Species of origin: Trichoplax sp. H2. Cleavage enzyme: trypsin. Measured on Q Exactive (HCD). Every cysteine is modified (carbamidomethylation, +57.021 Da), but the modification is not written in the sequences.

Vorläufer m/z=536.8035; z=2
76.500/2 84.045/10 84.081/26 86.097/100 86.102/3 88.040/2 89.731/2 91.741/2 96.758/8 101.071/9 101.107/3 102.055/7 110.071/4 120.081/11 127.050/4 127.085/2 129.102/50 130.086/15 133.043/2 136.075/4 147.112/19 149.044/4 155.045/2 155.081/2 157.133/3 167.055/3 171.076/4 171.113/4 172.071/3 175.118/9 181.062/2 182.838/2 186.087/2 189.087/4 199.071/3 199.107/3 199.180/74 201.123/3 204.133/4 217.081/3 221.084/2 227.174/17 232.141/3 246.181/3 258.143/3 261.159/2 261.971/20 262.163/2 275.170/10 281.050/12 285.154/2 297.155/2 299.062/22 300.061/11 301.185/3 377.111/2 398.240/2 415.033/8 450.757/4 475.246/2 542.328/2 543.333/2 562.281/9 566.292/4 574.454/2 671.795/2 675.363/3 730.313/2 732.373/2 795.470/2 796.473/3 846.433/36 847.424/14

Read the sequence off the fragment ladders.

A precursor at m/z 536.8035 with charge 2+ means a neutral mass of 1071.592 Da.

y series, read from the C-terminus, beginning at water plus a proton (19.018):
y1 147.112: +128.094 = K
y3 301.185: +154.073 = possibly G + P
y5 475.246: +174.061 = possibly S + S
y6 562.281: +87.035 = S
y7 675.363: +113.082 = L/I
y9 846.433: +171.070 = possibly G + N
Delta mass, final y ion to intact peptide (MH+): 226.17 = possibly L/I + L/I

Beginning at a proton (1.007), read the b ions from the N-terminus:
b2 227.174: +226.167 = possibly L/I + L/I
b4 398.240: +171.066 = possibly G + N

Reading, N- to C-terminus: {226.167}{171.066}LS{174.061}{154.073}K (unresolved stretches are given as masses). Each L may be isoleucine.

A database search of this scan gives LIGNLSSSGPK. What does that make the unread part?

LI accounts for the 226.167 gap (calc. 226.168).
GN accounts for the 171.066 gap (calc. 171.064).
SS accounts for the 174.061 gap (calc. 174.064).
GP accounts for the 154.073 gap (calc. 154.074).
Calculated mass 1071.592 Da; observed 1071.592 Da.

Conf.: 99%
Ions assigned:
147.112 y(1)
301.185 y(3)
475.246 y(5)
562.281 y(6)
675.363 y(7)
846.433 y(9)
227.174 b(2)
398.240 b(4)
129.102 y(1)-H2O
130.086 y(1)-NH3
199.180 a(2)
127.085 GP-CO internal
155.081 GP internal
171.113 IG internal
172.071 GN internal
201.123 LS internal
285.154 IGN internal
84.081 imm(K-NH3)
86.097 imm(L/I)
101.107 imm(K)